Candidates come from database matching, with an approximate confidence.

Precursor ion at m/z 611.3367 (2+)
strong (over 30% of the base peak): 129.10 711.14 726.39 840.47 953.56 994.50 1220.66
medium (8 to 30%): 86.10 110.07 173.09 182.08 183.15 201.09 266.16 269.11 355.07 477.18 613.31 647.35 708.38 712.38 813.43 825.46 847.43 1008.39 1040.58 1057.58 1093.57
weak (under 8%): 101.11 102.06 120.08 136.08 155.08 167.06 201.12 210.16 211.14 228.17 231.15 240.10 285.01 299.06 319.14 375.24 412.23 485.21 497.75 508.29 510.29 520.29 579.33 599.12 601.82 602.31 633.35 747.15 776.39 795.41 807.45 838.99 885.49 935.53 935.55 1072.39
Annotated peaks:
182.08  y1 +Y
269.11  y2 +S
510.29  y4 +KI
647.35  y5 +H
776.39  y6 +E
847.43  y7 +A
994.50  y8 +F
497.75  y8^2
1093.57  y9 +V
228.17  b2 +KV
375.24  b3 +F
712.38  b6 +AEH
840.47  b7 +K
953.56  b8 +I
1040.58  b9 +S
210.16  b2-H2O
211.14  b2-NH3
412.23  b7-NH3^2
935.55  b8-H2O
101.11  a1
485.21  internal FAEH
508.29  internal EHKI
86.10  imm. L/I
102.06  imm. E
110.07  imm. H
120.08  imm. F
136.08  imm. Y
Assignment: KVFAEHKISY (confidence 0.99)
Monoisotopic mass: 1220.6554 Da
Precursor mass error: +2.9 ppm
Bond coverage: 9 of 9
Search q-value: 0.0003

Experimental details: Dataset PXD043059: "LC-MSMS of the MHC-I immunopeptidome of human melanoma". The origin of the sample is Homo sapiens. The sample: extract: MHC class I immunoprecipitated peptides. Digestion enzyme: none used. Mass spectrometer: orbitrap.